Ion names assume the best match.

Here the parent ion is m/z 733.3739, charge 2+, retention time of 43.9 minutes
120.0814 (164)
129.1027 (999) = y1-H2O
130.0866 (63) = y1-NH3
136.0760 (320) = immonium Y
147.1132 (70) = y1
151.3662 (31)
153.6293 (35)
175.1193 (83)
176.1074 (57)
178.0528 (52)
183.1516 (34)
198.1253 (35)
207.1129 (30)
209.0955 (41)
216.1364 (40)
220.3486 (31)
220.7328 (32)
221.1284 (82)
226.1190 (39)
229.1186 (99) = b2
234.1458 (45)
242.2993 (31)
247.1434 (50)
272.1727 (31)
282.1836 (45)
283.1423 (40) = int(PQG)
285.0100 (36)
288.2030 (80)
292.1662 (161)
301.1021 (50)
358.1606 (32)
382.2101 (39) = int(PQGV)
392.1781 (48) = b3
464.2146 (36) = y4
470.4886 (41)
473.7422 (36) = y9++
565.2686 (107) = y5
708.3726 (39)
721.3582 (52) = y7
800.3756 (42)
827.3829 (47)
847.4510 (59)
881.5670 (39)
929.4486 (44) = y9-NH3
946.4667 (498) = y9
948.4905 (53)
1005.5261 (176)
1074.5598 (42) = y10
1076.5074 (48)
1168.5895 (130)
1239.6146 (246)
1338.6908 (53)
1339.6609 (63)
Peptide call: IDYKPQGVTMGEK, probability 0.99
Modifications: none
Molecular formula: C64H104N16O21S
Monoisotopic mass: 1464.7283 Da
Mass error: +3.4 ppm
Apparently also in the isolation window: KVAYGTTTVEEIR, charge 2, m/z 733.90; its peaks: y1 = 175.1193 | y2 = 288.2030 | y7 = 847.4510 | y9 = 1005.5261 | y10 = 1168.5895 | y12 = 1338.6908

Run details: Recorded for this sample: organism: Clostridium kluyveri-dominated enrichment culture; material: cell pellet; medium: mineral medium. The proteins had been digested by trypsin. How were the spectra acquired? On Q Exactive, using HCD.